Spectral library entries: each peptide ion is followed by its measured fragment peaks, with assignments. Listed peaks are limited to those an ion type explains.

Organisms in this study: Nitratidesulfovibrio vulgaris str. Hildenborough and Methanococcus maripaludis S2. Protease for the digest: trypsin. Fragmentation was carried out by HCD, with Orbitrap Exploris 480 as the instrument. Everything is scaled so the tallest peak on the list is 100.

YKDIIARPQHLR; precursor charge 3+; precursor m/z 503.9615
136.076 15 immonium Y
175.120 4 y1
201.124 2 int. DI-CO
229.119 2 int. DI
275.140 3 b2-NH3
292.165 5 b2
407.192 3 b3
439.261 5 y7 2+
449.606 9 y11 3+
495.802 13 y8 2+
498.286 1 p-NH3 3+
552.344 25 y9 2+
600.861 1 y10-H2O 2+
601.347 7 y10-NH3 2+
609.858 100 y10 2+
650.378 4 y5
665.390 2 y11-NH3 2+
673.906 19 y11 2+
860.480 2 y7-NH3
Probability: 0.99

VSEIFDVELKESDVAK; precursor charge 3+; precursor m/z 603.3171
102.055 17 immonium E
120.081 22 immonium F
129.103 33 y1-H2O
130.086 8 y1-NH3
147.113 25 y1
159.113 41 y3 2+
169.097 13 b2-H2O
187.108 33 b2
189.087 10 int. SE-CO
199.072 6 int. SE-H2O
215.140 21 int. EI-CO
217.082 31 int. SE
218.150 21 y2
229.119 4 int. VE
233.166 6 int. IF-CO
243.134 10 int. EI
261.160 5 int. IF
263.104 11 int. FD
298.140 24 b3-H2O
316.151 12 b3
317.219 16 y3
330.166 21 int. SEI
344.147 6 int. DVE
362.172 5 int. FDV
376.187 14 int. IFD
432.245 4 y4
445.255 6 y8 2+
491.213 9 int. FDVE
500.773 5 y9-H2O 2+
505.233 5 int. EIFD
509.774 6 y9 2+
519.277 10 y5
559.310 27 y10 2+
616.823 28 y11 2+
630.311 6 y6-H2O
648.321 24 y6
690.358 100 y12 2+
746.900 47 y13 2+
776.418 33 y7
802.417 17 y14-H2O 2+
811.421 33 y14 2+
845.934 8 y15-H2O 2+
854.939 70 y15 2+
889.502 29 y8
1000.534 7 y9-H2O
1018.543 42 y9
1117.615 19 y10
1232.639 29 y11
1379.710 24 y12
Probability: 0.99

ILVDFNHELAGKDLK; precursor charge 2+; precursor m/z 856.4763
129.103 25 y1-H2O
130.086 6 y1-NH3
147.113 24 y1
186.124 6 int. GK
199.181 59 a2
227.176 94 b2
242.187 8 y2-H2O
260.197 75 y2
326.244 8 b3
328.188 10 int. LVD
375.225 38 y3
414.238 7 int. GKDL
441.272 20 b4
475.253 6 int. LVDF
503.316 7 y4
505.790 9 y9 2+
560.342 43 y5
627.827 10 y11-NH3 2+
631.378 34 y6
636.343 38 y11 2+
693.857 52 y12 2+
717.876 7 b13-H2O 2+
726.878 59 b13 2+
734.385 9 y13-H2O 2+
734.879 15 y13-NH3 2+
743.392 100 y13 2+
744.463 30 y7
783.422 29 b14 2+
791.422 7 y14-NH3 2+
799.933 61 y14 2+
811.444 11 a7
839.444 21 b7
847.473 44 p-H2O 2+
847.965 59 p-NH3 2+
873.505 31 y8
940.488 7 a8
968.481 33 b8
1010.568 44 y9
1081.571 36 b9
1124.609 41 y10
1152.608 30 b10
1209.631 12 b11
1271.678 25 y11
1337.732 16 b12
1369.681 8 y12-NH3
1386.711 46 y12
1434.754 11 b13-H2O
1452.746 41 b13
1485.776 31 y13
Probability: 0.99

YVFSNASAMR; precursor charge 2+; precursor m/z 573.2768
120.081 15 immonium F
136.076 43 immonium Y
175.120 5 y1
235.145 66 a2
263.140 21 b2
349.153 2 int. FSN
377.196 2 y3
410.211 1 b3
433.203 1 y8-H2O 2+
464.230 9 y4
535.267 10 y5
649.311 19 y6
719.320 2 y7-NH3
736.343 38 y7
865.405 5 y8-H2O
866.388 5 y8-NH3
883.413 100 y8
982.477 7 y9
Probability: 0.99